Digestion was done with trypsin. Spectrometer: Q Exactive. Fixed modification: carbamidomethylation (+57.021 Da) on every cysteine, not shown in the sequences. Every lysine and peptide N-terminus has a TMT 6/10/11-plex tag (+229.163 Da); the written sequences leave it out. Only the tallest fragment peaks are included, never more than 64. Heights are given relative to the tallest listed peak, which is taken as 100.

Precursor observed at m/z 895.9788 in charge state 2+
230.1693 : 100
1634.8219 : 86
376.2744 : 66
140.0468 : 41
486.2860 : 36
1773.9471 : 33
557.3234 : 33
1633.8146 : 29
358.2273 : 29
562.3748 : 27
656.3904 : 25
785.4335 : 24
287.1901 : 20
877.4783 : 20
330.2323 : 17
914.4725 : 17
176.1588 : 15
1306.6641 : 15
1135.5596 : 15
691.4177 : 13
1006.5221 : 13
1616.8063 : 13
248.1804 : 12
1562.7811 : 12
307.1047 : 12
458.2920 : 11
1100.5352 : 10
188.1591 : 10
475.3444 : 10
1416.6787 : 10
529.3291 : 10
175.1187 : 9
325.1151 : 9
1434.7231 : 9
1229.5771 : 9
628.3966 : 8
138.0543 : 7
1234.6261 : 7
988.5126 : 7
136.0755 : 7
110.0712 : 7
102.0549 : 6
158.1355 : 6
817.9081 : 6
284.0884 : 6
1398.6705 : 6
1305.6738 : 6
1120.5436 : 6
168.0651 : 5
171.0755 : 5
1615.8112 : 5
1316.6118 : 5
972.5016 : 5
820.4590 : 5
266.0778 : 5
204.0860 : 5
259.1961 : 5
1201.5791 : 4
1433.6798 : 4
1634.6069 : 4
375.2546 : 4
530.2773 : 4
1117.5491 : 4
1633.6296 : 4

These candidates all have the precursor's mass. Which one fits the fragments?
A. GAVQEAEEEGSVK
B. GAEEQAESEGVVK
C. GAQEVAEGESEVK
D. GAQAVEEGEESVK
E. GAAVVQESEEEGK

Candidate D, GAQAVEEGEESVK.

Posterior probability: 0.99
Matched peaks:
  102.0549 immonium E
  230.1693 intact tag
  259.1961 a1+
  287.1901 b1+
  330.2323 a2+
  358.2273 b2+
  376.2744 y1+
  458.2920 a3+
  475.3444 y2+
  486.2860 b3+
  529.3291 a4+
  557.3234 b4+
  562.3748 y3+
  628.3966 a5+
  656.3904 b5+
  691.4177 y4+
  785.4335 b6+
  820.4590 y5+
  877.4783 y6+
  914.4725 b7+
  988.5126 y7-H2O+
  1006.5221 y7+
  1100.5352 b9+
  1117.5491 y8-H2O+
  1135.5596 y8+
  1201.5791 a10+
  1229.5771 b10+
  1234.6261 y9+
  1305.6738 y10+
  1316.6118 b11+